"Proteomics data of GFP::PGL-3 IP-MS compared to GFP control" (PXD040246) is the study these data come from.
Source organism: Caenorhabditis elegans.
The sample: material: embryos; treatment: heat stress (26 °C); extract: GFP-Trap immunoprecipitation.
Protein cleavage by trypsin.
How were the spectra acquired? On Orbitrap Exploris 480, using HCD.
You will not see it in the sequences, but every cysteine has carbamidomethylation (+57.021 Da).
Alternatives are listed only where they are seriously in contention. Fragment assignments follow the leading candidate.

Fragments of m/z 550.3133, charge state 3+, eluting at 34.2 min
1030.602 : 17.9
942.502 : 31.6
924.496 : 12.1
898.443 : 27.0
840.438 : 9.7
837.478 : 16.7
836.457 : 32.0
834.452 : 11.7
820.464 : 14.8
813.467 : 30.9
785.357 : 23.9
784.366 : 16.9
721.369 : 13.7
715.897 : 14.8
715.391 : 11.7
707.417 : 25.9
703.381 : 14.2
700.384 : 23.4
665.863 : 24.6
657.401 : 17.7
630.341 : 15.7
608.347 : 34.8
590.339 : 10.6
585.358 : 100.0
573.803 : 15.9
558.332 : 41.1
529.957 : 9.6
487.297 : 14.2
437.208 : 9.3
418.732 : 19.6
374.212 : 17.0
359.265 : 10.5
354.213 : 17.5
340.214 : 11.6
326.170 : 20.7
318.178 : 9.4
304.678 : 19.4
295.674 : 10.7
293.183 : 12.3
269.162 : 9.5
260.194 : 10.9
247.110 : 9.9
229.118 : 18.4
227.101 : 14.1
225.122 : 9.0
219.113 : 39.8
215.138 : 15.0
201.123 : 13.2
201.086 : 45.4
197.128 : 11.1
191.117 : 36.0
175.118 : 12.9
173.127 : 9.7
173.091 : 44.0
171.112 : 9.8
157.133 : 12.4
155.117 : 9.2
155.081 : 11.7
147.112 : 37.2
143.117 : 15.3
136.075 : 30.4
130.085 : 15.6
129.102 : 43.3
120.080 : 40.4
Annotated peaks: 585.36 [y5]; 129.10 [y1-18]; 147.11 [y1]; 608.35 [b6]; 836.46 [b8]; 942.50 [y8]; 813.47 [y7]; 707.42 [b7]; 700.38 [y6]; 326.17 [internal LDP]; 418.73 [b8(2+)]; 304.68 [b6(2+)]; 354.21 [b7(2+)]; 130.09 [y1-17]; 293.18 [y5(2+)]; 924.50 [y8-18]; 260.19 [y2]; 295.67 [b6-18(2+)]; 590.34 [b6-18]; 359.27 [y3]; 269.16 [b5(2+)]
Interpretation: KAHVTAVELDPEVLK (almost certain)
Modifications: none | Bonds covered: 9 of 14 | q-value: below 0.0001